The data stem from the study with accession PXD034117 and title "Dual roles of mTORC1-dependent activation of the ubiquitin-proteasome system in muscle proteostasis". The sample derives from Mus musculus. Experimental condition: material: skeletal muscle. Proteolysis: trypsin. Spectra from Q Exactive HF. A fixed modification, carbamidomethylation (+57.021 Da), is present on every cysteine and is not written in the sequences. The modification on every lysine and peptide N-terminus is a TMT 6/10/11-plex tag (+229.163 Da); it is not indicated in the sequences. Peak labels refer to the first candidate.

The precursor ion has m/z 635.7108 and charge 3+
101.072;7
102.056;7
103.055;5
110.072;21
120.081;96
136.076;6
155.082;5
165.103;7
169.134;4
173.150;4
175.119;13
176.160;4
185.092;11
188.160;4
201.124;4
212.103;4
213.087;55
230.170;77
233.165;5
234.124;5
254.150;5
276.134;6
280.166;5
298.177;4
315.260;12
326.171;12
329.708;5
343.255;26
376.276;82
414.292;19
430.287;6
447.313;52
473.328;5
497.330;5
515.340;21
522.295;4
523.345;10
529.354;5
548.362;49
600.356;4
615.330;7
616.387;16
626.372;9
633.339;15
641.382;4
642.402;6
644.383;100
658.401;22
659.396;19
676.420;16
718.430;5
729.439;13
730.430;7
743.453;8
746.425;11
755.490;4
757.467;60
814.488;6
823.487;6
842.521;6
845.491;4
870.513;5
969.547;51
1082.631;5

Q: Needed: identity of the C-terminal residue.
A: Lysine [K].

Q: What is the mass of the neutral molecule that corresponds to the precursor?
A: Neutral mass = 3 × (m/z − 1.00728) = 1904.111 Da.

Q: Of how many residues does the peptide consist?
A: Residues: 13.

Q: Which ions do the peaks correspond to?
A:
376.276 → y1
447.313 → y2
548.362 → y3
676.420 → y4
823.487 → y5
746.425 → y11^2+
343.255 → b1
414.292 → b2
515.340 → b3
644.383 → b4
757.467 → b5
969.547 → b7
1082.631 → b8
430.287 → y2-17
659.396 → y4-17
329.708 → y4-18^2+
497.330 → b3-18
626.372 → b4-18
315.260 → a1
616.387 → a4
185.092 → PD-28 internal
213.087 → PD internal
276.134 → FQ internal
326.171 → LPD internal
101.072 → imm. Q
102.056 → imm. E
120.081 → imm. F
230.170 → whole tag

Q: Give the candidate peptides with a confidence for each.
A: LATELPDLFQTAK 99%

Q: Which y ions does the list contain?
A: y1, y2, y3, y4, y5 and y11.